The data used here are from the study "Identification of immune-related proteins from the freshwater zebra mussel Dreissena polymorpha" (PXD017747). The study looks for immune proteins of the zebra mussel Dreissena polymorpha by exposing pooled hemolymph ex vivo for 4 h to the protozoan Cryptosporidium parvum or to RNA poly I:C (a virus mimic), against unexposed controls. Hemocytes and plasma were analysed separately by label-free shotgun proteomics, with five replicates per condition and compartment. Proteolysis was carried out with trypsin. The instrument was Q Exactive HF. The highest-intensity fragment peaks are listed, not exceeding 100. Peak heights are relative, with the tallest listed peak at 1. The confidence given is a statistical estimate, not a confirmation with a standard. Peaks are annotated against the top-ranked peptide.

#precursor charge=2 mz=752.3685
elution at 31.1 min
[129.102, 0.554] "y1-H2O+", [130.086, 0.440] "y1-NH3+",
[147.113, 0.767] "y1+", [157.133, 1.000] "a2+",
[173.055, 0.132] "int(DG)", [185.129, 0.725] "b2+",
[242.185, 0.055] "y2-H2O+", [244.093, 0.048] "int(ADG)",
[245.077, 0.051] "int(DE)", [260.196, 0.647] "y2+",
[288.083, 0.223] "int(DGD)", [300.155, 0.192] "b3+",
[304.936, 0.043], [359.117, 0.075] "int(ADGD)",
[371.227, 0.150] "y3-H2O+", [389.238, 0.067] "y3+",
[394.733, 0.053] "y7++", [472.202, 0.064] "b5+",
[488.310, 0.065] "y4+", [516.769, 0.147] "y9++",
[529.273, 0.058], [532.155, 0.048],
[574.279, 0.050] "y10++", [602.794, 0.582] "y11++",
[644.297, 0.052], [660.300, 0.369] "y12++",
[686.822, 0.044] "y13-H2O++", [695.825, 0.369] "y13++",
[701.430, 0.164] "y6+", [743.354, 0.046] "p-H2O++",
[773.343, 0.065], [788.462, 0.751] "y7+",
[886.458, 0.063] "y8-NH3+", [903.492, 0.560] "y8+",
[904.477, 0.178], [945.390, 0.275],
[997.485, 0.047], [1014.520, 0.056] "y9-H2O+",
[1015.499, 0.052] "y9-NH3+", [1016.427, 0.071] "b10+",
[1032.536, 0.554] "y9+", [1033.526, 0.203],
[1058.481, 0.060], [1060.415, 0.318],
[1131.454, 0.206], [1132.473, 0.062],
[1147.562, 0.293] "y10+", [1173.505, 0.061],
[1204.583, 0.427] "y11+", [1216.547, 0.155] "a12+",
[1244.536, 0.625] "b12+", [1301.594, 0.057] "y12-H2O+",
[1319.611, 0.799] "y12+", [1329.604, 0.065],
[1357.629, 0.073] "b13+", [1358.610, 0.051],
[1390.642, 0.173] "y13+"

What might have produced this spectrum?
LADGDEDSGRVEIK, high

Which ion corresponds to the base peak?
m/z 157.133 is identified as a2+, representing the first 2 residues (LA), charge 1+, minus CO.

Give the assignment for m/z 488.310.
The peak at m/z 488.310 is the ion y4+, which here means the last 4 residues (VEIK), charge 1+.

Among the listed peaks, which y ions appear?
y1, y2, y3, y4, y6, y7, y8, y9, y10, y11, y12 and y13.